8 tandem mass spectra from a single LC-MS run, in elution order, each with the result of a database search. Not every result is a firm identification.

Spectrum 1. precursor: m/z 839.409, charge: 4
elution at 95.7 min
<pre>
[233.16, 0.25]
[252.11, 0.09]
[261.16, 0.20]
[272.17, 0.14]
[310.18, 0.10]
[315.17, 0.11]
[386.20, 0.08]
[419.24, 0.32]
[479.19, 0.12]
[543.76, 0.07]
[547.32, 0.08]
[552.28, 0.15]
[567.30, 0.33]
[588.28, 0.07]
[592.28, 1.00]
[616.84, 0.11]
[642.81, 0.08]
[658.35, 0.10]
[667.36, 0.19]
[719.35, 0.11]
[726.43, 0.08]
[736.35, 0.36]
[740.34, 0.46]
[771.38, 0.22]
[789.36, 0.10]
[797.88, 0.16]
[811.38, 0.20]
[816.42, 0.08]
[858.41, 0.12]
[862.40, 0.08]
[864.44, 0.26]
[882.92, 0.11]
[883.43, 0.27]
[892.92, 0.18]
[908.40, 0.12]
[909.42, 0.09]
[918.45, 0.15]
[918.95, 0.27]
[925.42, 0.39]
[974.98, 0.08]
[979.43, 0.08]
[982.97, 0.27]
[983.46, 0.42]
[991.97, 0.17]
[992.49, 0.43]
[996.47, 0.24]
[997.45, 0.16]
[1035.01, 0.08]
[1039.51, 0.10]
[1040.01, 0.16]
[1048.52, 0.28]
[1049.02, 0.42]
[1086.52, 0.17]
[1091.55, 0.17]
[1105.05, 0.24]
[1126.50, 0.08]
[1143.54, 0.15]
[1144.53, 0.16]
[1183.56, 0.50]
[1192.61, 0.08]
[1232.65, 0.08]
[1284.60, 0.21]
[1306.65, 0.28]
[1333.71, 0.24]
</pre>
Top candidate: HNHTFVPSSSVIPHEDPTLLFANAGMNQYK selected as M+3 (fairly high)
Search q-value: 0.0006
Peaks accounted for: b2 at 252.11; y2 at 310.18; int. PHED at 479.19; y4 at 552.28; b11-18^2+ at 588.28; b6 at 736.35; y6 at 740.34; y7 at 811.38; b16^2+ at 892.92; y8-17 at 908.40; y8 at 925.42; y17^2+ at 974.98; y9-17 at 979.43; b18-18^2+ at 982.97; b18-17^2+ at 983.46; b18^2+ at 991.97; b19-18^2+ at 1039.51; b19-17^2+ at 1040.01; b19^2+ at 1048.52; b19^2+ 13C at 1049.02; b20^2+ at 1105.05; y10-17 at 1126.50; y10 at 1143.54; b12 at 1306.65

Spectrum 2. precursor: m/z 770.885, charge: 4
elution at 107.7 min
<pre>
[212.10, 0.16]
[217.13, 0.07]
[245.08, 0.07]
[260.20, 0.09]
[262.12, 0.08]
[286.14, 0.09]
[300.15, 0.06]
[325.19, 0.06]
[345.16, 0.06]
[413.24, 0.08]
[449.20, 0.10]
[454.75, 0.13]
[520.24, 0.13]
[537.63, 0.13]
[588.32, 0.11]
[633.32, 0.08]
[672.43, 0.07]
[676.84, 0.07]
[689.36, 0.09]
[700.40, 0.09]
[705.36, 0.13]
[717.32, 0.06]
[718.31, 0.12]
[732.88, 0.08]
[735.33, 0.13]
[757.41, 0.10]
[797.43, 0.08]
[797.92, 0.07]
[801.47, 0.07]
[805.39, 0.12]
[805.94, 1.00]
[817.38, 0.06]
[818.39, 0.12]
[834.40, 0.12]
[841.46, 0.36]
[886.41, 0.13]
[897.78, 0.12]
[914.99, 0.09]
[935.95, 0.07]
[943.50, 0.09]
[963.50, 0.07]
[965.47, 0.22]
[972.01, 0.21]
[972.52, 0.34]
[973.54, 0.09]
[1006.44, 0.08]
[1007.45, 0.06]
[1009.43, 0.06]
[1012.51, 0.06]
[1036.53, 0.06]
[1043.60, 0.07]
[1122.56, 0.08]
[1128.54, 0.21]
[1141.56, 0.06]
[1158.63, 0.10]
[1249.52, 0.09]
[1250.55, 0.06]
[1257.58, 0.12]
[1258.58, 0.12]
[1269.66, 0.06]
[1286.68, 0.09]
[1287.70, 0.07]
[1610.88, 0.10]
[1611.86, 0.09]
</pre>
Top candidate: YGIDATNVGDEGGFAPNIQDNKEGLELLK selected as M+3 (high)
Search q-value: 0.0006
Peaks accounted for: int. PN at 212.10; int. DE at 245.08; y2 at 260.20; int. GGF at 262.12; int. GID at 286.14; int. IDA at 300.15; int. PNI at 325.19; int. GLEL at 413.24; b4 at 449.20; b5 at 520.24; y14^3+ at 537.63; y6 at 672.43; y12^2+ at 700.40; b7-18 at 717.32; b7-17 at 718.31; b7 at 735.33; y13^2+ at 757.41; y14-17^2+ at 797.43; y7 at 801.47; y14^2+ at 805.94; b8-17 at 817.38; b8 at 834.40; y15^2+ at 841.46; y16^2+ at 914.99; y17^2+ at 943.50; y18-17^2+ at 963.50; y18^2+ at 972.01; y18^2+ 13C at 972.52; b10 at 1006.44; y19^2+ at 1036.53; y9 at 1043.60; y21^2+ at 1122.56; y10 at 1158.63; b13 at 1249.52; y11-17 at 1269.66; y11 at 1286.68; y14 at 1610.88

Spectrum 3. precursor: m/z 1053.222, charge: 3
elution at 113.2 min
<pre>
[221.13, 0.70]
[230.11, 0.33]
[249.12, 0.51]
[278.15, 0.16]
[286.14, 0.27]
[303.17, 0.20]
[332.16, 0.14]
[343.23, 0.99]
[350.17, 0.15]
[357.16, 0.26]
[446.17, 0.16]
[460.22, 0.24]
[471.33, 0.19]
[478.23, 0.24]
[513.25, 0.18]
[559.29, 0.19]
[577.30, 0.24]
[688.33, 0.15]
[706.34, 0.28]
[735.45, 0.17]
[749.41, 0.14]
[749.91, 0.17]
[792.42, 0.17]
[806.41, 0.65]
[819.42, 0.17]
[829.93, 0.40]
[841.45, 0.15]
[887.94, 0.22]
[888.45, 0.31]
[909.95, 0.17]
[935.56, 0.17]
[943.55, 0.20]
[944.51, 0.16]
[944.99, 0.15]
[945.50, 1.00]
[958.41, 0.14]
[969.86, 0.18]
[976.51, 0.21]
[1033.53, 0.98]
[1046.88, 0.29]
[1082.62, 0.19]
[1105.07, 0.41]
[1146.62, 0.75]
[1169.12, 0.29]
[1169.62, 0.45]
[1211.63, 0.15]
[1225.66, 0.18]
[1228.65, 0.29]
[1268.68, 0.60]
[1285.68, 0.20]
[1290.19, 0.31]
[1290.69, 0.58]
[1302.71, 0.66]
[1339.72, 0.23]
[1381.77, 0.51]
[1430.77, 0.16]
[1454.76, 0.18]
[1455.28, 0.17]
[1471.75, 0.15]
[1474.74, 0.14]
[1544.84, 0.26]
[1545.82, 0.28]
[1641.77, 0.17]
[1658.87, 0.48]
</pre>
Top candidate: TFTQVEIKPEMIGHYLGEFSITYKPVK selected as M+2 (high)
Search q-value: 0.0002
Peaks accounted for: a2 at 221.13; int. TQ at 230.11; b2 at 249.12; b3-18 at 332.16; y3 at 343.23; b3 at 350.17; b4-18 at 460.22; y4 at 471.33; b4 at 478.23; b5-18 at 559.29; b5 at 577.30; b6-18 at 688.33; b6 at 706.34; b14^2+ at 806.41; b7 at 819.42; y14^2+ at 841.45; b15^2+ at 887.94; b15^2+ 13C at 888.45; y8 at 935.56; precursor-17^3+ at 1046.88; y9 at 1082.62; y19^2+ at 1105.07; y20^2+ at 1169.12; y20^2+ 13C at 1169.62; y21^2+ at 1225.66; y11 at 1268.68; y22^2+ at 1290.19; y22^2+ 13C at 1290.69; y23^2+ at 1339.72; y12 at 1381.77; y13 at 1544.84

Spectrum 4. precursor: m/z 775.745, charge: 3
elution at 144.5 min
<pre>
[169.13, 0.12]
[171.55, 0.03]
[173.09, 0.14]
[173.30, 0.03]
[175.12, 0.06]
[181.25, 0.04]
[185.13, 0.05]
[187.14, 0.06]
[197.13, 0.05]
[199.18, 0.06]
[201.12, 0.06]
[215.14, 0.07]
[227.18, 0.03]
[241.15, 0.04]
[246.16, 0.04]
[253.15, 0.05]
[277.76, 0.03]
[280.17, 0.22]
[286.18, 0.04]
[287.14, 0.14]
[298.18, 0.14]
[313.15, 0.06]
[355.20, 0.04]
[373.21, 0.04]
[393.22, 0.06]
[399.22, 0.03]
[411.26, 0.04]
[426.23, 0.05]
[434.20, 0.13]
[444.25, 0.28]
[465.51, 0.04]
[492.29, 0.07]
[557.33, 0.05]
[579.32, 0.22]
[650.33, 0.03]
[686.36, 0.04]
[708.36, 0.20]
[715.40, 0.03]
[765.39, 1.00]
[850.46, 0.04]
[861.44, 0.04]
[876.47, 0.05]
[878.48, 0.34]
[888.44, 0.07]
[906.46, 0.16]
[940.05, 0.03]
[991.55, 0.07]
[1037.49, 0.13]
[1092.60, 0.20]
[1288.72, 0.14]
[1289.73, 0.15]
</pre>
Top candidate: TAISALEYGMPVTLIGESVFAR (high)
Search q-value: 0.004
Peaks accounted for: int. PV-28 at 169.13; b2 at 173.09; y1 at 175.12; int. AI at 185.13; int. TL-28 at 187.14; int. PV at 197.13; int. LI-28 at 199.18; int. IS at 201.12; int. TL at 215.14; int. LI at 227.18; y2 at 246.16; int. PVT-18 at 280.17; b3 at 286.18; int. PVT at 298.18; b4-18 at 355.20; b4 at 373.21; y3 at 393.22; int. PVTL at 411.26; b5-18 at 426.23; b5 at 444.25; y4 at 492.29; b6 at 557.33; y5 at 579.32; y6 at 708.36; y7 at 765.39; y8-17 at 861.44; y8 at 878.48; b9-18 at 888.44; b9 at 906.46; y9 at 991.55; b10 at 1037.49; y10 at 1092.60; y12 at 1288.72; y12 13C at 1289.73

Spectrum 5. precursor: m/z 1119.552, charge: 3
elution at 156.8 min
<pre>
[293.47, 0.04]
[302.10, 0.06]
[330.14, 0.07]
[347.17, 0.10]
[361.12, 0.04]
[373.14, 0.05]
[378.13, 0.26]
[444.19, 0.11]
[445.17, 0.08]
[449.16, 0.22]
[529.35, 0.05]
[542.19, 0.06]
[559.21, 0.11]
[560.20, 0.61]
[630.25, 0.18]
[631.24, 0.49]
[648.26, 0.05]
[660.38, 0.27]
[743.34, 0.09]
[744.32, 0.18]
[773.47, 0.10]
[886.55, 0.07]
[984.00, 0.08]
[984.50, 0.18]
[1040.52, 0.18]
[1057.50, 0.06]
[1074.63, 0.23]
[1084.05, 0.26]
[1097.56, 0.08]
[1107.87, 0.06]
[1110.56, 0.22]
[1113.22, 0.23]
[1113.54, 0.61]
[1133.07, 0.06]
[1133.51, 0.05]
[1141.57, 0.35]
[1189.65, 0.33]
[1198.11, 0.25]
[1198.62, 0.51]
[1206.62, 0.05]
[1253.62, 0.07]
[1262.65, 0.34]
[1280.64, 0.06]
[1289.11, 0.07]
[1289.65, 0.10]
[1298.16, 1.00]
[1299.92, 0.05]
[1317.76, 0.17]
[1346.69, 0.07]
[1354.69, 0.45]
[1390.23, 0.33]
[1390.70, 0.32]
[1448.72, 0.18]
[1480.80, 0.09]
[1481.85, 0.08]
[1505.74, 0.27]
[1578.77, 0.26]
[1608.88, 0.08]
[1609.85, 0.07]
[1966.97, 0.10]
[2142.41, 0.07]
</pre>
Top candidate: KAFDDAIAELDSLNEDQYKDSTLIMQLLR selected as M+1 (fairly high)
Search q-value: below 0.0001
Peaks accounted for: int. DDA at 302.10; int. FDD at 378.13; int. AFDD at 449.16; y4 at 529.35; y5 at 660.38; y6 at 773.47; y7 at 886.55; y16^2+ at 984.00; y16^2+ 13C at 984.50; y17^2+ at 1040.52; y9 at 1074.63; y18^2+ at 1084.05; precursor-18^3+ at 1113.22; precursor-17^3+ at 1113.54; y19-17^2+ at 1133.07; y19^2+ at 1141.57; y10 at 1189.65; y20^2+ at 1198.11; y20^2+ 13C at 1198.62; y21-18^2+ at 1253.62; y21^2+ at 1262.65; y22-17^2+ at 1289.65; y22^2+ at 1298.16; y11 at 1317.76; y23^2+ at 1354.69; y24^2+ at 1390.23; y12 at 1480.80; y27^2+ at 1578.77; y13 at 1608.88; y16 at 1966.97

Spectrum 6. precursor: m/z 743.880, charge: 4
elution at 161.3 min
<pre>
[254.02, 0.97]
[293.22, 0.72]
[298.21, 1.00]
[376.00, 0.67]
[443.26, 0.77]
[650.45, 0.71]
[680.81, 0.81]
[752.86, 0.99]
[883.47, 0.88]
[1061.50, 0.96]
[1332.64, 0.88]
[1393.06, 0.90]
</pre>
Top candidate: ALLMDPEILLLDEATSALDAESEHFVK selected as M+2 (low)
Peaks accounted for: b3 at 298.21; y14^2+ at 752.86; b8 at 883.47; y9 at 1061.50; y12 at 1332.64

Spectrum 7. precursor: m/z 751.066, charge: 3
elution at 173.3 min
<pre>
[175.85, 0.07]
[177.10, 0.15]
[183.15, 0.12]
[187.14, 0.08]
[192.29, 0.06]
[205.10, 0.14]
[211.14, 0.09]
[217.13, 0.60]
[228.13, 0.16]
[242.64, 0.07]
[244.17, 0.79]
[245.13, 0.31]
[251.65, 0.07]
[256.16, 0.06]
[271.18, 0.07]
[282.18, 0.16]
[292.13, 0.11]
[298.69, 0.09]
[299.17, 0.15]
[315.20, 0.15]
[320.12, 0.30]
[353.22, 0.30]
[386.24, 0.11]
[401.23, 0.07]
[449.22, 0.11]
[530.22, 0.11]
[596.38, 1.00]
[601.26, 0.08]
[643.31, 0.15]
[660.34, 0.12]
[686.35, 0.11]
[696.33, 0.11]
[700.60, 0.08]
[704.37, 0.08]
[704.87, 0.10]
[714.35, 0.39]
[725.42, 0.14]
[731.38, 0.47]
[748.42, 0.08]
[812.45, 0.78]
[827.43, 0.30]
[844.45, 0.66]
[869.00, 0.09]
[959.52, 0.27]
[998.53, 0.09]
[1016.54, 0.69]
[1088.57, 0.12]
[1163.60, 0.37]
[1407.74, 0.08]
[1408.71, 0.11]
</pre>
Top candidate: N[+0.9840]GFINLALPFFGFSEPIAAPK (fairly high)
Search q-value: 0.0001
Peaks accounted for: int. GF-28 at 177.10; int. LP-28 at 183.15; int. GF at 205.10; int. LP at 211.14; int. PF-28 at 217.13; int. IN at 228.13; y2 at 244.17; int. PF at 245.13; int. IAA at 256.16; int. ALP at 282.18; a3 at 292.13; y6^2+ at 298.69; int. NLA at 299.17; y3 at 315.20; b3 at 320.12; int. PIAA at 353.22; y4 at 386.24; int. PFFG at 449.22; b5-17 at 530.22; y6 at 596.38; b6-17 at 643.31; b6 at 660.34; y13^2+ at 704.37; y13^2+ 13C at 704.87; b7-17 at 714.35; y7 at 725.42; b7 at 731.38; y8 at 812.45; b8-17 at 827.43; b8 at 844.45; y9 at 959.52; y10-18 at 998.53; y10 at 1016.54; b10 at 1088.57; y11 at 1163.60; y13 at 1407.74

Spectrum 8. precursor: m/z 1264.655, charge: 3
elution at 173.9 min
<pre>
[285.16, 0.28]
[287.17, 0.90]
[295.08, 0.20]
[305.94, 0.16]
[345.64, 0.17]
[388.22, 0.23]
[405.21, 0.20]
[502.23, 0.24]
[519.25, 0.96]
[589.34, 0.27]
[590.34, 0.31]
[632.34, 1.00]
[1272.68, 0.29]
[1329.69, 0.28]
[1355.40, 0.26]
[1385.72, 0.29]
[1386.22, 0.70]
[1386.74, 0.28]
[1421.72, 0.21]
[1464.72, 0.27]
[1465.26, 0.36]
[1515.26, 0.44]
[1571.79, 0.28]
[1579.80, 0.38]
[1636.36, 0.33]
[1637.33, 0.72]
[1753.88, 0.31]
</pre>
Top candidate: NGLSFIETSALDSTNVEVAFHNILTEIYHIVSQK selected as M+2 (low)
Peaks accounted for: b3 at 285.16; int. GLSF at 405.21; b5-17 at 502.23; b5 at 519.25; b6 at 632.34; y24^2+ at 1385.72; y24^2+ 13C at 1386.22; y27^2+ at 1515.26; y28^2+ at 1579.80; y29^2+ at 1636.36

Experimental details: Sample species: Nematostella vectensis. The proteins were cleaved with trypsin. Note that the data were acquired on Q Exactive with HCD fragmentation.